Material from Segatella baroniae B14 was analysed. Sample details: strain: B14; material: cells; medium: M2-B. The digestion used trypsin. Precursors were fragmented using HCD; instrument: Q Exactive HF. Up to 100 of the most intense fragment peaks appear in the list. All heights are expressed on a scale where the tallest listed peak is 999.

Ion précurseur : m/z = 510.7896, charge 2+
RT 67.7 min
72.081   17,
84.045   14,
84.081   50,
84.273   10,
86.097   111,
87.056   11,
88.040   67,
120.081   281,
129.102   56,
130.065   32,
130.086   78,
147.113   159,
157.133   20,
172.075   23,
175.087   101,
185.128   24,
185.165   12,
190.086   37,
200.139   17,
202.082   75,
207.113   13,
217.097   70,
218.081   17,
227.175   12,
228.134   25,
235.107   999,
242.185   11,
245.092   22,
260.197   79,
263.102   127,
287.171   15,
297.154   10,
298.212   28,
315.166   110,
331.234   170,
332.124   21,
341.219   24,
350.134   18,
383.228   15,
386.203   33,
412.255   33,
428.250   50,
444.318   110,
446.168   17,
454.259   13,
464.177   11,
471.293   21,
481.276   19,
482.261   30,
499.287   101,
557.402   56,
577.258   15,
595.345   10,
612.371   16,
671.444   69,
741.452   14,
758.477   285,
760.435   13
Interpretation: DFSNIIAIK [99%]
Intensity explained: 84% | Protein: 4-hydroxy-tetrahydrodipicolinate synthase (dapA, D8DWI3) | Taxon: Segatella baroniae | Precursor neutral mass: 1019.565 Da | Order not fixed by the main ion series: D1-F2
Fragment ions: [(84.08, "Imm-K-NH3"), (86.10, "Imm-L/I"), (87.06, "Imm-N"), (88.04, "a1"), (120.08, "Imm-F"), (129.10, "y1-H2O"), (130.09, "y1-NH3"), (147.11, "y1"), (157.13, "int IA-CO"), (185.13, "int IA"), (200.14, "int NI-CO"), (202.08, "int SN"), (227.18, "int II"), (228.13, "int NI"), (235.11, "a2"), (242.19, "y2-H2O"), (245.09, "b2-H2O"), (260.20, "y2"), (263.10, "b2"), (297.15, "int SNI-H2O"), (298.21, "int IIA"), (315.17, "int SNI"), (331.23, "y3"), (332.12, "b3-H2O"), (341.22, "int NII"), (350.13, "b3"), (412.26, "int NIIA"), (428.25, "int SNII"), (444.32, "y4"), (446.17, "b4-H2O"), (464.18, "b4"), (557.40, "y5"), (577.26, "b5"), (671.44, "y6"), (741.45, "y7-NH3"), (758.48, "y7")]